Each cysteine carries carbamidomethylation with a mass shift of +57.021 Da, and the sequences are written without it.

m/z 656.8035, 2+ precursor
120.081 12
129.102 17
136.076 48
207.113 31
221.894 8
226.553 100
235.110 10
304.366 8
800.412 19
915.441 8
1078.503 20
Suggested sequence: AYYDWYYLR 0.90
Elemental formula: C66H81N13O16 | Monoisotopic mass: 1311.5924 Da | Matched intensity: 48% | Taxon: Fervidobacterium changbaicum | Precursor neutral mass: 1311.592 Da | Stretches of unproven order: A1-Y2, W5-R9
Fragment matches:
mz,ion
136.08,Y immonium
207.11,a2
1078.50,y7
800.41,y5
235.11,b2
915.44,y6

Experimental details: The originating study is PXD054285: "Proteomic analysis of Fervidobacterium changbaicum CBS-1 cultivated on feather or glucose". Organism(s): Fervidobacterium changbaicum. Sample details: strain: CBS-1; genome: CP026721. Protease used: trypsin. The measurements were made on Orbitrap Exploris 480.